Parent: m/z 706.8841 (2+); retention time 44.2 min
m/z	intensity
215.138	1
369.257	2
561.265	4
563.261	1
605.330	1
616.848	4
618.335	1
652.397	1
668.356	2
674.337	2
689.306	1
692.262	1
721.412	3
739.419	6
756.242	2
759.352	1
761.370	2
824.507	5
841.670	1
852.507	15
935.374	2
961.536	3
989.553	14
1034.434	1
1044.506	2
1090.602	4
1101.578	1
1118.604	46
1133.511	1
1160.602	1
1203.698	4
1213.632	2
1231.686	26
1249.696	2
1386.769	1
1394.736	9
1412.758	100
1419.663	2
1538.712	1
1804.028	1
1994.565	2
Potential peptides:
- RVLPWSIHELY (99%)
Matched intensity: 84% | Backbone bonds with an ion: 7 of 10 | Protein: TPR and ankyrin repeat-containing protein 1 (TRANK1, O15050) | Location: 1381-1391 | Species: Homo sapiens | Stretches of unproven order: R1-L3, P4-W5
Fragment assignments:
215.138	1	unassigned
369.257	2	b3
561.265	4	y4
563.261	1	unassigned
605.330	1	unassigned
616.848	4	unassigned
618.335	1	unassigned
652.397	1	b5
668.356	2	unassigned
674.337	2	y5
689.306	1	unassigned
692.262	1	unassigned
721.412	3	b6-18
739.419	6	b6
756.242	2	unassigned
759.352	1	unassigned
761.370	2	y6
824.507	5	a7
841.670	1	unassigned
852.507	15	b7
935.374	2	unassigned
961.536	3	unassigned
989.553	14	b8
1034.434	1	unassigned
1044.506	2	y8
1090.602	4	a9
1101.578	1	b9-17
1118.604	46	b9
1133.511	1	unassigned
1160.602	1	unassigned
1203.698	4	a10
1213.632	2	unassigned
1231.686	26	b10
1249.696	2	unassigned
1386.769	1	unassigned
1394.736	9	unassigned
1412.758	100	p
1419.663	2	unassigned
1538.712	1	unassigned
1804.028	1	unassigned
1994.565	2	unassigned

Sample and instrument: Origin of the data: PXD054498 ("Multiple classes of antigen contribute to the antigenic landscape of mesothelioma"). Sample origin: Homo sapiens. Sample details: material: pleural effusion cells; clinical group: epithelioid malignant pleural mesothelioma; extract: HLA class I peptides (W6/32 immunoprecipitation). No protease was added before measurement. Instrument for these spectra: Bruker Daltonics timsTOF series.